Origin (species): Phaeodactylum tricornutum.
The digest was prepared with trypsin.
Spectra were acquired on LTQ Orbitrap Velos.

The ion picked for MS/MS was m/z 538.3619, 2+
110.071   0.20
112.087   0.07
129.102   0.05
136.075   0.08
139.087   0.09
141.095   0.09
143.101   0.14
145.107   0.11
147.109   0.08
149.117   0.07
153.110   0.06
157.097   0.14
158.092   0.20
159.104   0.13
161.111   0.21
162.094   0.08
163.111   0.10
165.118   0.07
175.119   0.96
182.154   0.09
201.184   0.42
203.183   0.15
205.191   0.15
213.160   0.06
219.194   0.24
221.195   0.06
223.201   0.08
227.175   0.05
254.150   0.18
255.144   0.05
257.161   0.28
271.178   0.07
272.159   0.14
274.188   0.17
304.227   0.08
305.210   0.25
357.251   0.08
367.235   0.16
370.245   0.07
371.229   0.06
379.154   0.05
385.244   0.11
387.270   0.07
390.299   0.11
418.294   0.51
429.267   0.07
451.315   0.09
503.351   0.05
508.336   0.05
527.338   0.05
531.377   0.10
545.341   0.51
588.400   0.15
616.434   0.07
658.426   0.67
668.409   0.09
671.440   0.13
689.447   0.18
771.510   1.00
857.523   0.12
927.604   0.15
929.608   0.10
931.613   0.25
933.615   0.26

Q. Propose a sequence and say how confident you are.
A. (+304.21)-ILGTIVR
Probability correct: 99%
Other candidates: n/a

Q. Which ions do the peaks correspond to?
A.
ion	m/z
y(1)	175.12
y(2)	274.19
y(3)	387.27
y(5)	545.34
y(6)	658.43
b(1)	418.29
b(2)	531.38
b(3)	588.40
b(4)	689.45
y(1)-NH3	158.09
y(2)-NH3	257.16
y(3)-NH3	370.25
y(5)-H2O	527.34
b(4)-H2O	671.44
a(1)	390.30
internal LGT-H2O	254.15
internal LGT	272.16
internal GTIV	371.23
internal LGTI	385.24
imm(R-NH3)	112.09
tag ion	305.21

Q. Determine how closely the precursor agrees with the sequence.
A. Compared with the calculated m/z (538.3607), the error amounts to +2.3 ppm.

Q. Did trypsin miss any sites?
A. None.